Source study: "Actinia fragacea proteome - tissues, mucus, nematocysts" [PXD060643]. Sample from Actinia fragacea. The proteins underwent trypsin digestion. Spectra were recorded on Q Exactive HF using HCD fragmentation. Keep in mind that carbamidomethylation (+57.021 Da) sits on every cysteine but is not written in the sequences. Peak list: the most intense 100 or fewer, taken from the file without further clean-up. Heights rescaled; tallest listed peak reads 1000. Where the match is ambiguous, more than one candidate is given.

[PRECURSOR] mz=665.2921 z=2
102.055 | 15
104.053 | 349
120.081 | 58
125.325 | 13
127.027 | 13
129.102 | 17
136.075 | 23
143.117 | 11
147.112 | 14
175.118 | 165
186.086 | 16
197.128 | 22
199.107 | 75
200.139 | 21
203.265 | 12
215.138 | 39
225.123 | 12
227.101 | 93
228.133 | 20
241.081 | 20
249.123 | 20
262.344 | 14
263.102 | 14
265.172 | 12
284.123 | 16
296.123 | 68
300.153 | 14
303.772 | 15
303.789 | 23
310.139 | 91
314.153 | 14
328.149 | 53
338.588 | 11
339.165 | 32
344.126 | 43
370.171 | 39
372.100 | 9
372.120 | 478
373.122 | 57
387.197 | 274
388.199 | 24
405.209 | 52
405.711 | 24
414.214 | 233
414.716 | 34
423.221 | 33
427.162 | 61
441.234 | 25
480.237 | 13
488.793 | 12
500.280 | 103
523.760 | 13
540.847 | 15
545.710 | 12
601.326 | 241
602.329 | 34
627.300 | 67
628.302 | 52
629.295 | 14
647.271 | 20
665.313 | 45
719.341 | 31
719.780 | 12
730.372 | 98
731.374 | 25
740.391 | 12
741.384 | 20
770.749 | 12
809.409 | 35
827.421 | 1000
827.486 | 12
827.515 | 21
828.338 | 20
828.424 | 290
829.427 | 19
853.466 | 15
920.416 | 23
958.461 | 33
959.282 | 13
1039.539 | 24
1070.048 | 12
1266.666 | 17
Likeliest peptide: [-17.0265]-QEMMPETLPDR (99%)
Modified residues: cyclisation to pyroglutamate on the N-terminus; Elemental formula: C55H88N14O20S2; Calculated mass: 1328.5741 Da; Precursor mass error: -3.3 ppm; Intensity explained: 73%; Cleavages seen: 8 of 10; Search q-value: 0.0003; Precursor neutral mass: 1328.570 Da
Marked peaks: y(1) +R 175.118; y(3) +PD 387.197; y(4) +L 500.280; y(5) +T 601.326; y(6) +E 730.372; y(7) +P 827.421; y(7)²⁺ 414.214; y(8) +M 958.461; b(2) +[-17.0265]-QE 241.081; b(3) +M 372.120; y(3)-NH3 370.171; y(7)-H2O 809.409; y(7)-H2O²⁺ 405.209; a(3) 344.126; internal TL-H2O 197.128; internal PE-CO 199.107; internal TL 215.138; internal PE 227.101; internal PET-H2O 310.139; internal PET 328.149; internal PETL 441.234; immonium E 102.055; immonium M 104.053; b(3) iso1 373.122; y(3) iso1 388.199; y(7)-H2O²⁺ iso1 405.711; y(7)²⁺ iso1 414.716; y(5) iso1 602.329; y(6) iso1 731.374